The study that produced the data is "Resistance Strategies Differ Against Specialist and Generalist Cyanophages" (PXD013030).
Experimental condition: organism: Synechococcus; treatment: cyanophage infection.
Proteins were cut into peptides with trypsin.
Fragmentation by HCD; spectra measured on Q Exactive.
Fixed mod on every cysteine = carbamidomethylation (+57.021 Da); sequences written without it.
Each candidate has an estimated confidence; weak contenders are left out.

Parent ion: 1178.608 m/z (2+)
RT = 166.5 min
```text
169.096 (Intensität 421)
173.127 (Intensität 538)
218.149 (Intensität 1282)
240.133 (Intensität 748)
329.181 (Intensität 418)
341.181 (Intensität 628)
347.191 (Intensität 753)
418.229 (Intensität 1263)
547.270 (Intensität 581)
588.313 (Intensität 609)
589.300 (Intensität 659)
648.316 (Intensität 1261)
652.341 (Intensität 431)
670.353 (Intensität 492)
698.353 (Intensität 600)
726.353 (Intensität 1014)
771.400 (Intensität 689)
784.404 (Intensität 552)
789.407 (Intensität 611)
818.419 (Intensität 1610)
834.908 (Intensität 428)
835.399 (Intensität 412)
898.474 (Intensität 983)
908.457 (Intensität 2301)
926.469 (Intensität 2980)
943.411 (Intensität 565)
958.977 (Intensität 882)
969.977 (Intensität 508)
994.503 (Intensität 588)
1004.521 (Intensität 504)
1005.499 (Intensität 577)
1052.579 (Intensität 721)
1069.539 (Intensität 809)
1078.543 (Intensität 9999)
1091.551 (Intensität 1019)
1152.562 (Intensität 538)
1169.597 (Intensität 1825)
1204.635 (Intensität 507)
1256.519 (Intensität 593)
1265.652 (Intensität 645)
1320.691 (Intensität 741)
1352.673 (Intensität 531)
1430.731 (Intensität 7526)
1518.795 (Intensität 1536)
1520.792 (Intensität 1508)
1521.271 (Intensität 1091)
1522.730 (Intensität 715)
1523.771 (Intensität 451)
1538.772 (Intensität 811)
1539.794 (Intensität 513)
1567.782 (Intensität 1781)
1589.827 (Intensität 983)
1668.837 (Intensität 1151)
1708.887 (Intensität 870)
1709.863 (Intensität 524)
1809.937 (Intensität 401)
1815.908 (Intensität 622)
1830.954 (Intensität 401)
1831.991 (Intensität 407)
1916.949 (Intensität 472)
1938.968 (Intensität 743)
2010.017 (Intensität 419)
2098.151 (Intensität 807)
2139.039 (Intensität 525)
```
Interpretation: SIPAATFTHPEISSVGLTEAEAK (0.99)
Monoisotopic mass: 2355.1958 Da; Cleavages seen: 16 of 22; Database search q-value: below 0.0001
Annotated peaks: y2 (218.149), y3 (347.191), y4 (418.229), y5 (547.270), y6 (648.316), y8 (818.419), y10 (1004.521), y11 (1091.551), y12 (1204.635), y14 (1430.731), y15 (1567.782), y15^2 (784.404), y16 (1668.837), y17 (1815.908), y17^2 (908.457), y18 (1916.949), y18^2 (958.977), y19^2 (994.503), y21^2 (1078.543), b8 (789.407), b9 (926.469), b11 (1152.562), b12 (1265.652), b13 (1352.673), b15 (1538.772), b17 (1708.887), b18 (1809.937), b19 (1938.968), b19^2 (969.977), b20 (2010.017), b20^2 (1005.499), b21 (2139.039), y3-18 (329.181), y21-18^2 (1069.539), b7-18 (670.353), b8-18 (771.400), a2 (173.127), a9 (898.474), p-18^2 (1169.597), int PA (169.096), int PAA (240.133), int PAAT (341.181)